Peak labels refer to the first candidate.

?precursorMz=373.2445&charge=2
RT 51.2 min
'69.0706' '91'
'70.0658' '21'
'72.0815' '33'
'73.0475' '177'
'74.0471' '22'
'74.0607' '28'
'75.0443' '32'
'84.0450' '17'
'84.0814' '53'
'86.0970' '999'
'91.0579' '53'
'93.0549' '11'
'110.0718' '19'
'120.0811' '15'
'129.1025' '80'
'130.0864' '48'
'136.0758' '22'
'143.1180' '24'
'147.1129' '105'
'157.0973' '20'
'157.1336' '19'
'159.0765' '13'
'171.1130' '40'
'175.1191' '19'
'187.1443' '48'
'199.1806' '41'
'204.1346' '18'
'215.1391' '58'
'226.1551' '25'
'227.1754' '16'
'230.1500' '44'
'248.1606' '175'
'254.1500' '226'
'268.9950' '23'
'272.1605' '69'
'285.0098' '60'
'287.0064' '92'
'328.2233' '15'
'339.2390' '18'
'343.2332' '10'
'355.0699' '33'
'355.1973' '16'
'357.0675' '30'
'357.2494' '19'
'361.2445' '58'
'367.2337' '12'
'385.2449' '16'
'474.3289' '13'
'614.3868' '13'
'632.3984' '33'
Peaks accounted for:
147.1129  y1
248.1606  y2
361.2445  y3
474.3289  y4
632.3984  y6
171.1130  b2
272.1605  b3
385.2449  b4
129.1025  y1-H2O
130.0864  y1-NH3
230.1500  y2-H2O
343.2332  y3-H2O
614.3868  y6-H2O
254.1500  b3-H2O
367.2337  b4-H2O
143.1180  a2
357.2494  a4
159.0765  internal GT
187.1443  internal TL-CO
199.1806  internal LI-CO
215.1391  internal TL
227.1754  internal LI
328.2233  internal TLI
74.0607  immonium T
84.0814  immonium K-NH3
86.0970  immonium L/I
Potential peptides:
#1 IGTLITK (0.99)
Theoretical neutral mass: 744.4745 Da | Mass error: -0.1 ppm | Explained intensity: 72% | Cleavages seen: 6 of 6 | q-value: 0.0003 | Protein match: Uridylate kinase (pyrH, P65935) | Protein positions: 234-240 | Measured neutral mass: 744.474 Da | Order not shown by the fragments: none

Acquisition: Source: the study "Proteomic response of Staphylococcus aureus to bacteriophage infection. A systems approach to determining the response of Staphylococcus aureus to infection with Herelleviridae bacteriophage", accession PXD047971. Taxonomy: Staphylococcus aureus. Conditions of this sample: strain: SA191REV (sequence type 239); material: cells; medium: LB. Peptides were produced with trypsin as the protease. Acquisition was done on Q Exactive HF.